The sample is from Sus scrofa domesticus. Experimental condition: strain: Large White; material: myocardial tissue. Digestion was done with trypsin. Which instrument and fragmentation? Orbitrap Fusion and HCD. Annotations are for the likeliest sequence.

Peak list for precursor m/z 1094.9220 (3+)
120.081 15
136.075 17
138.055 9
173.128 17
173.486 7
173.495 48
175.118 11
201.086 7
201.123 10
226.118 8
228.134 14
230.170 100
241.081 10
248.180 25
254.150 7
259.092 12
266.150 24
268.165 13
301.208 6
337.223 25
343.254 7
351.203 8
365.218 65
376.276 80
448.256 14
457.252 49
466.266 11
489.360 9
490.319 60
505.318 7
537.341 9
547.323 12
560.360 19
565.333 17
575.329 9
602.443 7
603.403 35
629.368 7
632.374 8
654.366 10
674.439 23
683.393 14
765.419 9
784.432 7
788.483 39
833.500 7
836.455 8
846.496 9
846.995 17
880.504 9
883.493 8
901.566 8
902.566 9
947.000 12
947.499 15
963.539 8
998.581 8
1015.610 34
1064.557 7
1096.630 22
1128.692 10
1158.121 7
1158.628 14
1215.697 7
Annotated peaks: 376.276 = y1 +K(tmt), 490.319 = y2 +N, 603.403 = y3 +I, 674.439 = y4 +A, 788.483 = y5 +N, 901.566 = y6 +L, 1015.610 = y7 +N, 1128.692 = y8 +I, 201.123 = b2 +TV, 466.266 = b5 +PPA, 565.333 = b6 +V, 998.581 = y7-NH3, 448.256 = b5-H2O, 547.323 = b6-H2O, 173.128 = a2, 537.341 = a6, 254.150 = VPG internal, 266.150 = PPA internal, 268.165 = PAV internal, 365.218 = VPPA internal, 629.368 = PGITFL internal, 120.081 = immonium F, 230.170 = whole tag
Top candidate: TVPPAVPGITFLSGGQSEEEASINLNAINK(tmt) (0.90)
Elemental formula: C142[13C]4H237N36[15N]O48
Precursor mass error: +2.9 ppm
Bonds covered: 11 of 29
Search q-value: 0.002
Precursor neutral mass: 3281.744 Da
Stretches of unproven order: T1-V2, P3-A5, P7-S22